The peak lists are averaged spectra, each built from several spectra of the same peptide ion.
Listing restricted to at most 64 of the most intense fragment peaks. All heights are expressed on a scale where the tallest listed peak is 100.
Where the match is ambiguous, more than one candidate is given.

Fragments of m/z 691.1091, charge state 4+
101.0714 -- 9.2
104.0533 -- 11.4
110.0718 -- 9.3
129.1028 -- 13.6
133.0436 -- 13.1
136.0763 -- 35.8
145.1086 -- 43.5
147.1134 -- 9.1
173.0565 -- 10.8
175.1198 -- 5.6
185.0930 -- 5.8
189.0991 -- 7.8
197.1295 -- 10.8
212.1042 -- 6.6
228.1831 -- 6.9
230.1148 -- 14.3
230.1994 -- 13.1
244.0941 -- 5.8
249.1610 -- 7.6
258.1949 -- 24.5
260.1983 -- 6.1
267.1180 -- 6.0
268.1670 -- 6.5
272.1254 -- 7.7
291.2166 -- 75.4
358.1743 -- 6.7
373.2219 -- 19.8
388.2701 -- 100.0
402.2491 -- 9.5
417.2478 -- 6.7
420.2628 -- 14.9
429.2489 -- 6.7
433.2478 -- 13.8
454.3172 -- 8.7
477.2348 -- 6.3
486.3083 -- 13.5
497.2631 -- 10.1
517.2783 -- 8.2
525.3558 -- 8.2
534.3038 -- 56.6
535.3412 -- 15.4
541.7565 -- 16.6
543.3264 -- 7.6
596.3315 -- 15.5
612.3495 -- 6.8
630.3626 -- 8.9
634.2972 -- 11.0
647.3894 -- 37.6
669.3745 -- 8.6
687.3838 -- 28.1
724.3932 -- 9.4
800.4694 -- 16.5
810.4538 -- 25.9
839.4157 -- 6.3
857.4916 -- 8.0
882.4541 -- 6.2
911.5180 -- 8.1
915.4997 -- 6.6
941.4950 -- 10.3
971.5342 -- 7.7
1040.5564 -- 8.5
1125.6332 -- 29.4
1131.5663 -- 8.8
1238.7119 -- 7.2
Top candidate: [+144.1021]-HTNVQDNEAGGITQQIGATFFPK[+144.1021], very high, 99%
Mods: an iTRAQ 4-plex tag on the N-terminus and an iTRAQ 4-plex tag on K23; Formula: C116[13C]6H189N33[15N]2O38; Intensity explained: 37%
Identified fragments: 101.07: Imm-Q, 110.07: Imm-H, 145.11: tag ion, 212.10: int(GAT-H2O), 230.11: int(GAT), 291.22: y1, 358.17: int(TQQ), 388.27: y2, 477.23: b7^2, 497.26: b3, 535.34: y3, 541.76: b8^2, 596.33: b4, 634.30: b11^2, 724.39: b5, 839.42: b6, 911.52: y7

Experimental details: The sample was obtained from Plasmodium falciparum. Acquired with HCD fragmentation.